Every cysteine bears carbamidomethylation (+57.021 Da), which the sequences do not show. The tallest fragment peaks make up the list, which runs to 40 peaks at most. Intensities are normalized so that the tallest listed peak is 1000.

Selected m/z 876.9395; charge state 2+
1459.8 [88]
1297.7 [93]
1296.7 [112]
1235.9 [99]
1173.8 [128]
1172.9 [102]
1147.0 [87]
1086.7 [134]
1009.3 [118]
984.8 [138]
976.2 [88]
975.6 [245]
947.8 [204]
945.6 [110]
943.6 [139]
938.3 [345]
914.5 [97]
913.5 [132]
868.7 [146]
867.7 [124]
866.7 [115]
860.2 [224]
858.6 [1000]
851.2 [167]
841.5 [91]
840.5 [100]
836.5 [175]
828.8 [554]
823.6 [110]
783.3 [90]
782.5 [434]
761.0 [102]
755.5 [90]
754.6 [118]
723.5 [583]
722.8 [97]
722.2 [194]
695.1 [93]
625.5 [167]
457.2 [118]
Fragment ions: 457.2 is y3, 913.5 is y7, 840.5 is b7, 1296.7 is b11, 1459.8 is b12, 914.5 is y7 isotope, 1297.7 is b11 isotope
Assignment: KVQQNQNPMEVYFK - tentative, 60%

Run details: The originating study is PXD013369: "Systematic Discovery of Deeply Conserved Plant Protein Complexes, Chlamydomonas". Derived from Chlamydomonas reinhardtii. Experimental condition: run type: fraction series; strain: UTEX 2337 (cell wall-less); material: whole cells; extract: nuclear extract (CelLytic PN kit); method: size exclusion fractionation (BioSep-SEC-s4000), Orbitrap Fusion; fraction: 27. Enzymatic digestion was performed using trypsin. Fragment m/z values are accurate only to about 0.5.